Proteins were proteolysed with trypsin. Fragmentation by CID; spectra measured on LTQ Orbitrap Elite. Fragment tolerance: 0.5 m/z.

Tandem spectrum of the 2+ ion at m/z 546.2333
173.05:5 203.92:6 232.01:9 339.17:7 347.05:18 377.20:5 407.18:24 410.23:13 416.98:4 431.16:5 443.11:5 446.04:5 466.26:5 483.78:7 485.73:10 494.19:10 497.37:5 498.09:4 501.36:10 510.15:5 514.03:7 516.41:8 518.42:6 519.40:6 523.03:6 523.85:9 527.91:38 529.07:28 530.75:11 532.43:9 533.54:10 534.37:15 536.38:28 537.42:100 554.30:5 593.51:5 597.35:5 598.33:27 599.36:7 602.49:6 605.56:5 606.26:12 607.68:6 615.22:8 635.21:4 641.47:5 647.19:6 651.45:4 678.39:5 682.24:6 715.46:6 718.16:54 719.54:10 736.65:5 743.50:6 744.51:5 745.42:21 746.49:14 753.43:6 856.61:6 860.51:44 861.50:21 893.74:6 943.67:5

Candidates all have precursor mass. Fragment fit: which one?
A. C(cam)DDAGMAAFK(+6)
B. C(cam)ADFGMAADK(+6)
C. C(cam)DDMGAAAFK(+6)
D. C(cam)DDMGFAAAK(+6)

Option B, C(cam)ADFGMAADK(+6). Matches (b and y ions) = 2 for A, 12 for B, 1 for C and 1 for D.

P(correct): 99%
Explained peaks:
232.01 → b2
339.17 → y3
347.05 → b3
410.23 → y4
494.19 → b4
537.42 → parent-H2O++
598.33 → y6
599.36 → y6 iso1
682.24 → b6
745.42 → y7
753.43 → b7
860.51 → y8
861.50 → y8 iso1